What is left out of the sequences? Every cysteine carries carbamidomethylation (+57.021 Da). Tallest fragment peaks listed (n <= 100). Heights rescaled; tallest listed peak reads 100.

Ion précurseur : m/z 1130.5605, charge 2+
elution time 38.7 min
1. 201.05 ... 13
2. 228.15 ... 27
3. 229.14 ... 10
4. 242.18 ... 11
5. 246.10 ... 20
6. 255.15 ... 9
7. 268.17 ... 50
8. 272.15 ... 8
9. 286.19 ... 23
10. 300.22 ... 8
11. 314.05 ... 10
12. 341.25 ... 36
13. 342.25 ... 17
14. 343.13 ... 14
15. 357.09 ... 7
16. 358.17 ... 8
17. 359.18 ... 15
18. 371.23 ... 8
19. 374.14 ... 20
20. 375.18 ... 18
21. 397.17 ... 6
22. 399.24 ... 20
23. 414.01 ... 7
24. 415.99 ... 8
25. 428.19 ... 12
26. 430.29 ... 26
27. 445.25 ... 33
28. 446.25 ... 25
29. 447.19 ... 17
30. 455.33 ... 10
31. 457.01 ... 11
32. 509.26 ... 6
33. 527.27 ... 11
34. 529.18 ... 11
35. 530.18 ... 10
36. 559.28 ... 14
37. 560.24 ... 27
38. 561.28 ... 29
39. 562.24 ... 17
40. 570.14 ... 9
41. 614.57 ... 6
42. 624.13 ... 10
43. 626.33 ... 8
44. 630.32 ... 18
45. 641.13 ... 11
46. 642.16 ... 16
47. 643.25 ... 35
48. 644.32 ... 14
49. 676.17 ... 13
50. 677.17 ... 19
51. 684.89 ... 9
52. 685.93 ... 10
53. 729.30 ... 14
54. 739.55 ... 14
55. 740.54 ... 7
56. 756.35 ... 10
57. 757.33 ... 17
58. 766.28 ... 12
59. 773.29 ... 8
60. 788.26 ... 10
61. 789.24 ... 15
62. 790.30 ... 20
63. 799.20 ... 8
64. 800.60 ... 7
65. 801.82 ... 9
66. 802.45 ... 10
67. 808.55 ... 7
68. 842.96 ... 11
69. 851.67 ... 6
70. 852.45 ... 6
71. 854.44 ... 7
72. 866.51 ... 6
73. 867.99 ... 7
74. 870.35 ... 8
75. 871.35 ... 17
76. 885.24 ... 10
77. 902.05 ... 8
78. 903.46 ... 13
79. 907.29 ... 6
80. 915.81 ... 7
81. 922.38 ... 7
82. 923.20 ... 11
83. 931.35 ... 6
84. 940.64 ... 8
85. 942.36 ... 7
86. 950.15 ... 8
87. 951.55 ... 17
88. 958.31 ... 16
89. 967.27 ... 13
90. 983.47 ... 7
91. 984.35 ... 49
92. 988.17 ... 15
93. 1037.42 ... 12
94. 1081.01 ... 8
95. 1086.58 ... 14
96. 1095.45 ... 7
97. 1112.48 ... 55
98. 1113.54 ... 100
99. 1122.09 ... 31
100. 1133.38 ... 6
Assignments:
  246.10 y2 +VK
  359.18 y3 +L
  430.29 y4 +A
  559.28 y5 +E
  630.32 y6 +A
  729.30 y7 +V
  1086.58 y10 +KND
  931.35 y16^2
  988.17 y17^2 +L
  1081.01 y19^2 +SV
  286.19 b3 +VSV
  399.24 b4 +L
  527.27 b5 +Q
  228.15 y2-18
  341.25 y3-18
  940.64 y9-18
  922.38 y16-18^2
  268.17 b3-18
  509.26 b5-18
  371.23 a4
  773.29 a7
Candidate: VSVLQNCEEDKNDVAEALVK (99%)
Chemical formula: C94H158N26O36S
Monoisotopic mass: 2259.1053 Da
Mass error: +0.5 ppm
Intensity explained: 24%
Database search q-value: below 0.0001
Source protein: Probable RNA-binding protein YqeI (yqeI, P54454)
Position in protein: 48-67
Taxon: Bacillus subtilis
Residues whose order the peaks leave open: S2-V3, N6-D10, K11-D13, V19-K20

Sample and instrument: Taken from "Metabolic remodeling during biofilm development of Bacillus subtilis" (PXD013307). This one is from Bacillus subtilis subsp. subtilis NCIB 3610 = ATCC 6051 = DSM 10. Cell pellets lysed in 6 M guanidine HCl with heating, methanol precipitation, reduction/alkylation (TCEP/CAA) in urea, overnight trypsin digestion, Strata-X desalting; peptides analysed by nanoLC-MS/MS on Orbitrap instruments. The digestion used trypsin. Peptide fragmentation: HCD. The fragment scans are low resolution (about ±0.5 m/z).